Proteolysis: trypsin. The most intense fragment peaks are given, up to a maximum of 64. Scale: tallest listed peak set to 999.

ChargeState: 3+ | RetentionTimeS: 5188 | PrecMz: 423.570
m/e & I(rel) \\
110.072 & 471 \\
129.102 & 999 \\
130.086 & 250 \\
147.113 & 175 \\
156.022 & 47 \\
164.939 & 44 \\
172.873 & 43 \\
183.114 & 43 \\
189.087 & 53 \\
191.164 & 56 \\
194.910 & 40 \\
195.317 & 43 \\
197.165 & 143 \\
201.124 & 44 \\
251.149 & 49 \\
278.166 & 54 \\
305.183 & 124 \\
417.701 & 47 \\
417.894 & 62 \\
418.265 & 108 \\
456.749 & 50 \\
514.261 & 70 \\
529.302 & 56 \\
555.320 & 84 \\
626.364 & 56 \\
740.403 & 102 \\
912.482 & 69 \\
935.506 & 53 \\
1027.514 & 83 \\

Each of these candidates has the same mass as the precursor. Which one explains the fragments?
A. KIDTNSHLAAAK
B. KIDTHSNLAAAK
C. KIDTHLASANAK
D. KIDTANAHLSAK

Option: D; peptide: KIDTANAHLSAK. Matched b and y ions: 5 for A, 5 for B, 5 for C and 12 for D.

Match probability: 99%
Fragment assignments: H immonium (110.072); y1-18 (129.102); y1-17 (130.086); y1 (147.113); y2-17 (201.124); HL internal (251.149); y5^2 (278.166); y3 (305.183); b8-17^2 (417.701); p-17^3 (417.894); y4 (418.265); y9^2 (456.749); y10^2 (514.261); b5 (529.302); y5 (555.320); y6 (626.364); y7 (740.403); y9 (912.482); y10 (1027.514)